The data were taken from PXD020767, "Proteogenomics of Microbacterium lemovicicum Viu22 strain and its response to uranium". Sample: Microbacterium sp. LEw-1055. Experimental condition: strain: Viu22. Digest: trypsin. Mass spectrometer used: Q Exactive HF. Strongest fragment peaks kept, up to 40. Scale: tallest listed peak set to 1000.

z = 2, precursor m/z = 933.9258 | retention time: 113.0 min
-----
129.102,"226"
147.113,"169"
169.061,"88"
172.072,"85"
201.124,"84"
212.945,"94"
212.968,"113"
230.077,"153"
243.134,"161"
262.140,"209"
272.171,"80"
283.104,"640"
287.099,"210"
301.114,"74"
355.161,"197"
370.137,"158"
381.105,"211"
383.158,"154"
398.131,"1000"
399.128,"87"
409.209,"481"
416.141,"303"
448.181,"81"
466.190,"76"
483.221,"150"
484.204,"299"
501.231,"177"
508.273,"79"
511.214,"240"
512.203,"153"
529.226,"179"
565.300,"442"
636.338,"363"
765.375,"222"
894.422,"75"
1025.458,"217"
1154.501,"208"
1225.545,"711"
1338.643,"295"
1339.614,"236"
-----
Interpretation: EGNDLIAEMEEAGVFDK
Conf.: 99%
Modified residues: none; Calculated monoisotopic mass: 1865.8353 Da; Mass error: +0.9 ppm; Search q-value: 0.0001; Measured neutral mass: 1865.837 Da; Order not fixed by the main ion series: E1-N3
Interpreted peaks:
- 398.131: b4-H2O
- 1225.545: y11
- 283.104: b3-H2O
- 409.209: y3
- 565.300: y5
- 636.338: y6
- 416.141: b4
- 1338.643: y12
- 511.214: b5-H2O
- 129.102: y1-H2O
- 765.375: y7
- 1025.458: y9
- 287.099: int GND
- 262.140: y2
- 1154.501: y10
- 529.226: b5
- 501.231: a5
- 147.113: y1
- 512.203: b5-NH3
- 230.077: int ND
- 169.061: b2-H2O
- 172.072: int GN
- 508.273: y4
- 894.422: y8
- 301.114: b3